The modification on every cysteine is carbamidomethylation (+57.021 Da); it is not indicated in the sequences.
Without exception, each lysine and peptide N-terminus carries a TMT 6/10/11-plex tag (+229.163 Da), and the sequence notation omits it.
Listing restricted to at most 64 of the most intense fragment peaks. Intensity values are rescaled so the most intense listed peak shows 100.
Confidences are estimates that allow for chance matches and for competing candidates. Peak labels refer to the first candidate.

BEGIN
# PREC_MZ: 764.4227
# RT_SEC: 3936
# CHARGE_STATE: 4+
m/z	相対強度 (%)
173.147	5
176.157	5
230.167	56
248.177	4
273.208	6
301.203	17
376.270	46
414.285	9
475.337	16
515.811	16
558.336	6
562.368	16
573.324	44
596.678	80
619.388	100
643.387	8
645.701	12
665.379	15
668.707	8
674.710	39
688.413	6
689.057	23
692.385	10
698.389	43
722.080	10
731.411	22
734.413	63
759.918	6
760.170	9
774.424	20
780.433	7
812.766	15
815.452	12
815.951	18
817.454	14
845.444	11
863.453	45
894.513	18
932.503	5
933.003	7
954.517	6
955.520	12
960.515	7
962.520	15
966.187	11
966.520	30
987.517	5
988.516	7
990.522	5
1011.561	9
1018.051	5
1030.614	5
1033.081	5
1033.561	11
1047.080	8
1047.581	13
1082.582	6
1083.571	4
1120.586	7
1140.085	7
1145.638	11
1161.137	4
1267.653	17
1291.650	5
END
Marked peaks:
* 376.270 = y1
* 475.337 = y2
* 562.368 = y3
* 619.388 = y4
* 734.413 = y5
* 863.453 = y6
* 962.520 = y7
* 1033.561 = y8
* 1120.586 = y9
* 1267.653 = y10
* 955.520 = y14 2+
* 301.203 = b1
* 414.285 = b2
* 558.336 = b4
* 1030.614 = b6
* 515.811 = b6 2+
* 1145.638 = b7
* 573.324 = b7 2+
* 894.513 = b11 2+
* 596.678 = b11 3+
* 645.701 = b12 3+
* 1011.561 = b13 2+
* 674.710 = b13 3+
* 1047.080 = b14 2+
* 698.389 = b14 3+
* 731.411 = b15 3+
* 1161.137 = b16 2+
* 774.424 = b16 3+
* 812.766 = b17 3+
* 845.444 = y6-H2O
* 273.208 = a1
* 759.918 = prec-H2O 4+
* 760.170 = prec-NH3 4+
* 643.387 = DGKL internal
* 230.167 = cleaved tag
* 1047.581 = b14 2+ M+1
Leading candidate: AIGSKDDGKLDFSAVEN[Deamidated]GSVK
Match confidence: very strong, 99%
Chemical formula: C123[13C]16H228N28[15N]4O43 | Intensity explained: 77% | Taxon: Mus musculus | Precursor neutral mass: 3053.662 Da

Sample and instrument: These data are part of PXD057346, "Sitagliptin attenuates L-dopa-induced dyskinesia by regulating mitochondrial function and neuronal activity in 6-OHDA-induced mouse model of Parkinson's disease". Organism of origin: Mus musculus. Recorded for this sample: run type: fraction series; material: striatum; mixed conditions: vehicle + L-dopa and sitagliptin + L-dopa; fraction: fraction 01. Digestion protease: trypsin. Instrument used: Orbitrap Exploris 240. Fragmentation used: HCD.